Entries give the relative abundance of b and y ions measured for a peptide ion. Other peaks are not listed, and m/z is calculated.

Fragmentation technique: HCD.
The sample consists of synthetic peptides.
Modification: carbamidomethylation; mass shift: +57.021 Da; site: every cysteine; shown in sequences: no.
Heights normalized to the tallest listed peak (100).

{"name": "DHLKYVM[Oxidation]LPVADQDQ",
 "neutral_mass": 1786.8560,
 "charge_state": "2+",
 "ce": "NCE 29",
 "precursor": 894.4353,
 "mz_values": [147.0764,253.0931,262.1034,366.1772,390.1619,494.2722,505.1889,508.7653,557.2917,576.2260,606.8259,642.3445,657.3355,699.8579,756.4039,763.8872,772.3472,821.4007,885.4312,903.4393,1016.5234,1113.5762,1212.6445,1283.6816,1398.7086,1422.6934,1526.7672,1641.7941],
 "intensity_values": [38,62,48,38,17,13,21,14,11,26,13,9,21,11,36,8,91,11,29,30,100,5,44,29,13,7,7,4],
 "annotation": ["y1","b2","y2","b3","y3","b4","y4","b8++","b9++","y5","b10++","b11++","b5","b12++","b6","b13++","y7","b14++","y8","b7","b8","b9","b10","b11","b12","y12","b13","b14"]}

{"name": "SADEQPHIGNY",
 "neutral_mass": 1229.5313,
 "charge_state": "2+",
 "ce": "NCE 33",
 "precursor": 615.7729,
 "mz_values": [159.0764,182.0812,274.1034,296.1241,353.1456,403.1460,466.2296,531.2045,603.2885,700.3413,765.3162,828.3999,878.4003,957.4424,1049.4647,1072.4694],
 "intensity_values": [57,18,45,5,2,15,15,4,25,100,5,7,6,10,4,30],
 "annotation": ["b2","y1","b3","y2","y3","b4","y4","b5","y5","y6","b7","y7","b8","y8","b10","y9"]}

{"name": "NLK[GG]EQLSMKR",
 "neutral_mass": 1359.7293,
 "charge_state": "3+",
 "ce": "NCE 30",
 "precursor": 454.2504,
 "mz_values": [175.1190,217.6308,228.1343,261.1469,300.1610,303.2139,317.6889,364.1903,381.7182,434.2544,446.2395,470.2722,521.2864,567.3084,599.3148,623.8505,634.3705,727.3734,762.4291,891.4717],
 "intensity_values": [25,2,10,11,2,10,7,2,5,19,30,8,71,100,3,39,34,4,23,20],
 "annotation": ["y1","y3++","b2","y4++","b4++","y2","y5++","b5++","y6++","y3","y7++","b3","y4","y8++","b4","y9++","y5","b5","y6","y7"]}

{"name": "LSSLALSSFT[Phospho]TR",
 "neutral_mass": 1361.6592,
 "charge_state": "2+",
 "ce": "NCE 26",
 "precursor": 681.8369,
 "mz_values": [175.1190,201.1234,276.1666,288.1554,401.2395,472.2766,581.7788,585.3607,604.2491,691.2811,778.3131,891.3972,962.4343,1075.5183,1162.5504,1249.5824],
 "intensity_values": [8,25,21,18,6,28,7,8,10,30,100,82,70,8,23,10],
 "annotation": ["y1","b2","y2","b3","b4","b5","y10++","b6","y4","y5","y6","y7","y8","y9","y10","y11"]}

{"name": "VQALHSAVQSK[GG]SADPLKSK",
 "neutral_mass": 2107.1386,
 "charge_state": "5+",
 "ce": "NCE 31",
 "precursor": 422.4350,
 "mz_values": [147.1128,228.1343,234.1448,286.6920,299.1714,318.6768,344.2054,354.1954,362.2398,379.7240,392.2191,403.7296,421.8983,423.2400,475.3239,544.3090,545.2812,549.3143,566.3041,572.3766,587.8250,636.3464,687.4036,707.3835,758.4407,806.4519,817.4183,845.4727,934.5105],
 "intensity_values": [13,20,36,100,10,3,6,6,33,3,2,3,2,16,28,5,2,2,4,79,12,3,17,20,9,8,3,23,2],
 "annotation": ["y1","b2","y2","y5++","b3","b6++","y6++","b7++","y3","y7++","y10+++","b8++","b11+++","y8++","y4","y9++","b15+++","b5","y15+++","y5","y10++","b6","y6","b7","y7","b8","b15++","y8","b9"]}

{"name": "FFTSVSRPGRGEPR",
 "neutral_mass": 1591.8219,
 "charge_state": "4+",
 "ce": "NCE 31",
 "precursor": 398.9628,
 "mz_values": [175.1190,272.1717,295.1441,370.8757,384.7092,399.8864,433.5690,458.2358,482.5918,506.2758,555.8100,582.2922,599.3260,649.8499],
 "intensity_values": [7,41,2,2,5,12,100,2,67,2,2,1,7,4],
 "annotation": ["y1","y2","b2","y10+++","y7++","y11+++","y12+++","y4","y13+++","y9++","y10++","b5","y11++","y12++"]}

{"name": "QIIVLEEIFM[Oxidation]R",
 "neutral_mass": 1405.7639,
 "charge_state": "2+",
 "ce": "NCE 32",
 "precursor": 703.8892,
 "mz_values": [175.1190,242.1499,322.1544,355.2340,454.3024,469.2228,567.3865,582.3068,583.3179,711.3494,825.4716,840.3920,953.4761,1052.5444,1165.6285,1278.7126],
 "intensity_values": [15,83,9,50,18,29,2,25,7,41,2,71,100,66,65,3],
 "annotation": ["y1","b2","y2","b3","b4","y3","b5","y4","y9++","y5","b7","y6","y7","y8","y9","y10"]}

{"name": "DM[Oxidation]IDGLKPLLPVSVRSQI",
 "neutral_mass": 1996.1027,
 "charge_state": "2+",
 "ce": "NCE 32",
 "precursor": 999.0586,
 "mz_values": [263.0696,376.1537,491.1806,503.2936,548.2021,602.3621,604.8717,661.2861,668.9192,689.3940,753.9719,788.4625,811.4854,868.0275,885.5153,941.5452,998.5993,1111.6833,1112.6021,1208.7361,1336.8311,1506.9366],
 "intensity_values": [33,9,6,4,18,2,2,10,13,6,11,2,2,2,62,3,10,4,4,100,11,1],
 "annotation": ["b2","b3","b4","y4","b5","y5","y11++","b6","y12++","y6","y14++","y7","y15++","y16++","y8","y17++","y9","y10","b10","y11","y12","y14"]}